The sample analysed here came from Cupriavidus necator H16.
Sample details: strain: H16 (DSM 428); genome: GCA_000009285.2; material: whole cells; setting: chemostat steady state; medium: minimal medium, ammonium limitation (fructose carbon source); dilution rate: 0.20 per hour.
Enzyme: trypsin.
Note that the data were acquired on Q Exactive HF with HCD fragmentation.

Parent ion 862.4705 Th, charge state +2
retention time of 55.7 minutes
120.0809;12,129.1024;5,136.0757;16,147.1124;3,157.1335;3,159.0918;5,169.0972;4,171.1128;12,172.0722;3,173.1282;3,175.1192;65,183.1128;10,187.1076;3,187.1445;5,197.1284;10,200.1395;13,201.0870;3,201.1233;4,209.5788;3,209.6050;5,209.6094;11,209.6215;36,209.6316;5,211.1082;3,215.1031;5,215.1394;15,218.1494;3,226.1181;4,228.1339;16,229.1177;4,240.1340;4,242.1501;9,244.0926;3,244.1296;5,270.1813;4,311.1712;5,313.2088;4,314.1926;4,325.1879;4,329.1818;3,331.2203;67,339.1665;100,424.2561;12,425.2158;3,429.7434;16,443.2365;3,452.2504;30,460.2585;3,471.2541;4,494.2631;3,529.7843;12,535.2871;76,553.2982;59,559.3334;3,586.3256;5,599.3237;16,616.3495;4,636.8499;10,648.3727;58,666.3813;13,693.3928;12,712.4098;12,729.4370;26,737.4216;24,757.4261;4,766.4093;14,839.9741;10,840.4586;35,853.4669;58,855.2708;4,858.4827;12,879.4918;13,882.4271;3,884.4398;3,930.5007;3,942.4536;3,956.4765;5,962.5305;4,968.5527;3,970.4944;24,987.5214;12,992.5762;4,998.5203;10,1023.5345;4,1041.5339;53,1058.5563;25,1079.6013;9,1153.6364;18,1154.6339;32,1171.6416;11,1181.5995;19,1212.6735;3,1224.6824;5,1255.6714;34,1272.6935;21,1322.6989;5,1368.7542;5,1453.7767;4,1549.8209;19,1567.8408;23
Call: (pyro)-QVQITIAEELGVERR
Estimated confidence: 0.99
Lower-ranked matches: none found
Calculated monoisotopic mass: 1722.9264 Da | Error: -0.0 ppm | Matched intensity: 75% | Protein: Glucose-6-phosphate 1-dehydrogenase (zwf2, Q0K136) | Position in protein: 217-231 | Protein's organism: Cupriavidus necator
Matched peaks: 171.11 = int LG; 175.12 = y1; 183.11 = a2; 187.14 = int IT-CO; 197.13 = int IT-H2O; 200.14 = int VQ-CO; 201.09 = int AE; 201.12 = int VE-CO; 211.11 = b2; 215.14 = int IT; 228.13 = int VQ; 229.12 = int VE; 242.15 = int QI; 270.18 = int LGV; 311.17 = a3; 313.21 = y2-H2O; 314.19 = y2-NH3; 331.22 = y2; 339.17 = b3; 424.26 = a4; 429.74 = y7(2+); 443.24 = y3-NH3; 452.25 = b4; 460.26 = y3; 494.26 = y8(2+); 529.78 = y9(2+); 535.29 = b5-H2O; 553.30 = b5; 559.33 = y4; 586.33 = y10(2+); 599.32 = y5-NH3; 616.35 = y5; 636.85 = y11(2+); 648.37 = b6-H2O; 666.38 = b6; 693.39 = y12(2+); 712.41 = y6-NH3; 729.44 = y6; 737.42 = b7; 757.43 = y13(2+); 766.41 = b14-H2O(2+); 853.47 = parent-H2O(2+); 858.48 = y7; 970.49 = y8-NH3; 987.52 = y8; 1041.53 = y9-NH3; 1058.56 = y9; 1153.64 = y10-H2O; 1171.64 = y10; 1255.67 = y11-NH3; 1272.69 = y11; 1368.75 = y12-NH3; 1549.82 = b14